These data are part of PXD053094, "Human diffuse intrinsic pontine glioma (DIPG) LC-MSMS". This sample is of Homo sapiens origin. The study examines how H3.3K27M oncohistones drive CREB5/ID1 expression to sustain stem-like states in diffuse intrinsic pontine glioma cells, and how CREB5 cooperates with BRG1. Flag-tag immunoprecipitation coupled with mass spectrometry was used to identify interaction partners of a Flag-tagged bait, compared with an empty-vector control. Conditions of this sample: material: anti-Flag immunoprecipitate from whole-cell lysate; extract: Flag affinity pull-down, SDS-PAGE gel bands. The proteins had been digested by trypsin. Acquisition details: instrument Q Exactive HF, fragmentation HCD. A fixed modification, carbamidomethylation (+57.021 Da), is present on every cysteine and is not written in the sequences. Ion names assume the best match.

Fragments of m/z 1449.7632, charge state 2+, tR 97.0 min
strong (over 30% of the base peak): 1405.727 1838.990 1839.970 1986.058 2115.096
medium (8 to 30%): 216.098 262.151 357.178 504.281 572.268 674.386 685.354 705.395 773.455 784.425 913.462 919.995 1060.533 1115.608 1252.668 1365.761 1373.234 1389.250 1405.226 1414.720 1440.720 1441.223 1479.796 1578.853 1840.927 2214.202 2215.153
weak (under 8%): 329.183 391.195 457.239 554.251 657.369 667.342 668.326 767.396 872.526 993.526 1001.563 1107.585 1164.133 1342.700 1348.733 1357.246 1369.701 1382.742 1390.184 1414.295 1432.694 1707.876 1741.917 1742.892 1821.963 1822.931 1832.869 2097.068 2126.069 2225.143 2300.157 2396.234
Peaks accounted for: 1838.990 [y16], 2115.096 [y18], 1986.058 [y17], 1479.796 [y13], 1252.668 [y11], 674.386 [y6], 1441.223 [parent-17^2+], 1115.608 [y10], 504.281 [y4], 216.098 [b2], 773.455 [y7], 572.268 [b5], 1578.853 [y14], 262.151 [y2], 685.354 [b6], 357.178 [LQD internal], 913.462 [b8], 1365.761 [y12], 1060.533 [b9], 919.995 [y16^2+], 784.425 [b7], 1821.963 [y16-17], 1741.917 [y15], 872.526 [y8], 993.526 [y17^2+], 1001.563 [y9], 391.195 [y3], 2225.143 [b19], 667.342 [b6-18], 329.183 [b3], 554.251 [b5-18], 1164.133 [y20^2+], 668.326 [b6-17], 2126.069 [b18], 457.239 [b4], 1107.585 [y19^2+], 767.396 [b7-17], 2097.068 [y18-18], 657.369 [y6-17], 1348.733 [y12-17]
Likeliest peptide: SQLQDLVEFPYVNLHNEVVGIIESR
Estimated confidence: 99%
Other contenders: n/a
Modified residues: none
Theoretical neutral mass: 2897.4923 Da
Mass error: +6.7 ppm
Bond coverage: 21 of 24